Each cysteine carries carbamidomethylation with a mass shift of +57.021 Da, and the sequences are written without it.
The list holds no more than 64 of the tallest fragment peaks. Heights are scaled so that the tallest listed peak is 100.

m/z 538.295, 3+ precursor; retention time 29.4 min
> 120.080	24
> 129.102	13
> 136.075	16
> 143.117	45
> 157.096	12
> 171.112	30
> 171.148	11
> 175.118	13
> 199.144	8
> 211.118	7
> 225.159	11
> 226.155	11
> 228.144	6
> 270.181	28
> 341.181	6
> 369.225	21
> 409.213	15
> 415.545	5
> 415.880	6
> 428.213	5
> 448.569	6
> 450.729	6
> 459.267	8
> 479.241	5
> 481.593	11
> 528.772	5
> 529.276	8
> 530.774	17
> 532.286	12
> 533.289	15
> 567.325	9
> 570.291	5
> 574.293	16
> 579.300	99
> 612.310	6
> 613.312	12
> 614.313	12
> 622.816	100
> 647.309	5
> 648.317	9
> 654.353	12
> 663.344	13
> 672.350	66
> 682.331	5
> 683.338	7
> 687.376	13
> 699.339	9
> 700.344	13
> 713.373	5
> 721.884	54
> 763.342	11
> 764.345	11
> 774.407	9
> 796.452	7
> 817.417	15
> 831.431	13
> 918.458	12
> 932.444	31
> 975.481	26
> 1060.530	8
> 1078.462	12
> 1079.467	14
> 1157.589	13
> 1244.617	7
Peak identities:
136.08  Imm-Y
143.12  a2
171.11  b2
171.15  int(VV-CO)
175.12  y1
199.14  int(VV)
226.16  int(PK)
270.18  b3
341.18  int(PKD)
409.21  y6²⁺
428.21  int(SPKD)
448.57  y11³⁺
481.59  y12³⁺
530.77  y8²⁺
532.29  prec-H2O³⁺
567.33  y4
570.29  y9-H2O²⁺
579.30  y9²⁺
622.82  y10²⁺
654.35  y5
663.34  y11-H2O²⁺
672.35  y11²⁺
713.37  y12-NH3²⁺
721.88  y12²⁺
796.45  b8
817.42  y6
932.44  y7
1060.53  y8
1157.59  y9
1244.62  y10
Proposed peptide: GLVVSPKDYSTKYR
Assignment confidence: secure
PTMs: none
Theoretical neutral mass: 1611.8621 Da
Share of listed intensity explained: 65%
Cleavages seen: 10 of 13
Order not fixed by the main ion series: G1-L2, T11-Y13

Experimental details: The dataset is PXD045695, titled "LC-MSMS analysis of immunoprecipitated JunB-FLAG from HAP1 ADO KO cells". The origin of the sample is Homo sapiens. The sample: strain: HAP1; material: cells; genotype: ADO knockout, transfected with JUNB-FLAG plasmid; health: chronic myelogenous leukemia derived cell line; treatment: non-targeting control siRNA; dose: 25 nM siRNA; medium: IMDM; extract: JUNB-FLAG immunoprecipitation (Flag-Trap), Arg-C digest. Fragmentation by HCD; spectra measured on Orbitrap Eclipse.